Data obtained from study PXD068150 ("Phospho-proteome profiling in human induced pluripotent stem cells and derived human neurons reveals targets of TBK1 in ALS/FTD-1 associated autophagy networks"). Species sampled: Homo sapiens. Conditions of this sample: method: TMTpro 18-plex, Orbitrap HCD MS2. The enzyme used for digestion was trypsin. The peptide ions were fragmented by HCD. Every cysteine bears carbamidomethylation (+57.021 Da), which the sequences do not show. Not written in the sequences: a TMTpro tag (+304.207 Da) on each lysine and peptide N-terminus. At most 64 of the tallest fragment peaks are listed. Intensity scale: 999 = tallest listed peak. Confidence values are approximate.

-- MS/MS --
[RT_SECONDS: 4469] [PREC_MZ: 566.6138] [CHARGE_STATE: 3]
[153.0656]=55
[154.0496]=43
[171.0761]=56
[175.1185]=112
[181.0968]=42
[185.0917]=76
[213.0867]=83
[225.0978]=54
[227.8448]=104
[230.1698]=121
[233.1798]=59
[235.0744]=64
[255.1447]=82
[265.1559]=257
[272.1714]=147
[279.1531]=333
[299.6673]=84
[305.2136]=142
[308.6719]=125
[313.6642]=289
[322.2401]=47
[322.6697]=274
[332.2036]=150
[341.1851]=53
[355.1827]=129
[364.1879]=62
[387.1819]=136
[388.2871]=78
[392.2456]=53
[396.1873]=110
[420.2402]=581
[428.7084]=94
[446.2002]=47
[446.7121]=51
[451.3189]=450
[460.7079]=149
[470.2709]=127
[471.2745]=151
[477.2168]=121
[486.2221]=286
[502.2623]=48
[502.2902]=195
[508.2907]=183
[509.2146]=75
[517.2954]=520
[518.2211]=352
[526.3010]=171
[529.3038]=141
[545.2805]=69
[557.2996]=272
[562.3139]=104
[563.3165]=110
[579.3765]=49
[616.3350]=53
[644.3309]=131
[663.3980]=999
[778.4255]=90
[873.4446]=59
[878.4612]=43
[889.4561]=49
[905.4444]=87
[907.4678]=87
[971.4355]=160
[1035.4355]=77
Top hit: DHSM[Oxidation]EDPDK
Confidence: very high, 99%
Calculated mass: 1696.8223 Da
Error: -1.6 ppm
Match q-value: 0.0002
Neutral mass: 1696.820 Da
Identified fragments: y(1) = 451.32; y(3) = 663.40; y(3)++ = 332.20; y(4) = 778.43; y(5) = 907.47; b(1) = 420.24; b(2) = 557.30; b(2)++ = 279.15; b(3) = 644.33; b(3)++ = 322.67; b(4)++ = 396.19; b(5)++ = 460.71; b(6) = 1035.44; b(6)++ = 518.22; y(5)-H2O = 889.46; b(3)-H2O++ = 313.66; b(4)-H2O++ = 387.18; b(6)-CH4SO = 971.44; b(6)-H2O++ = 509.21; a(1) = 392.25; a(2) = 529.30; a(3) = 616.34; precursor-CH4SO+++ = 545.28; internal-DP-CO = 185.09; internal-DP = 213.09; internal-HS = 225.10; internal-SM[Oxidation] = 235.07; cleaved tag = 305.21